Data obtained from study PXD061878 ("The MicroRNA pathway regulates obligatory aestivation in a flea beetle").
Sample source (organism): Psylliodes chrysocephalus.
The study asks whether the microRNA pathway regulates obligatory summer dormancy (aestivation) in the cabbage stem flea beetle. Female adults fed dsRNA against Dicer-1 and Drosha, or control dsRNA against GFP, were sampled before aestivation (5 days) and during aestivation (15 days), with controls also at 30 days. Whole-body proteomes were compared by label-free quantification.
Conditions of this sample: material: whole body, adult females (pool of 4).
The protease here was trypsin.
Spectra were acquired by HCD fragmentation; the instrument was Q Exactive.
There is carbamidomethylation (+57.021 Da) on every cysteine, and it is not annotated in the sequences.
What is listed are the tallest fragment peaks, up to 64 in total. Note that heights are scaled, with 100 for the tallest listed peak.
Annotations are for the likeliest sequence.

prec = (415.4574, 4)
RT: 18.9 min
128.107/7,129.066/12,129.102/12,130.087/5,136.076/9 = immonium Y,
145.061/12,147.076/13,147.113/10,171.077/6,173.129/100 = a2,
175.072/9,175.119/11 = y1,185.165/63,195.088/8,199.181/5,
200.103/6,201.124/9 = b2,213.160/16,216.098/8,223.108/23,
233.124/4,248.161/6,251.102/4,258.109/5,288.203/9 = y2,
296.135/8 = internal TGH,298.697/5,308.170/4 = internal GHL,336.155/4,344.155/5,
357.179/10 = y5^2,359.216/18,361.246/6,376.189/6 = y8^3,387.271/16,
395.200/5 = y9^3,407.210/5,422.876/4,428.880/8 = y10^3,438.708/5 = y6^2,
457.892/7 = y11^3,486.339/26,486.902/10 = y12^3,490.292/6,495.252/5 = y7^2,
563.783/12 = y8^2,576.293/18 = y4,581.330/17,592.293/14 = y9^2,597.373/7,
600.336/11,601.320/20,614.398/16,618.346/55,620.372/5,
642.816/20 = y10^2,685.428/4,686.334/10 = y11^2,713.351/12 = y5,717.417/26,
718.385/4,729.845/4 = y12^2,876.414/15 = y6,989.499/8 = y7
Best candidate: SISSTGHLYHCQIR
ID confidence: 99%
PTMs: only the fixed ones
Calculated monoisotopic mass: 1657.7995 Da
Precursor mass error: +0.6 ppm
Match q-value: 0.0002
Taxon: Psylliodes chrysocephalus
Observed mass: 1657.800 Da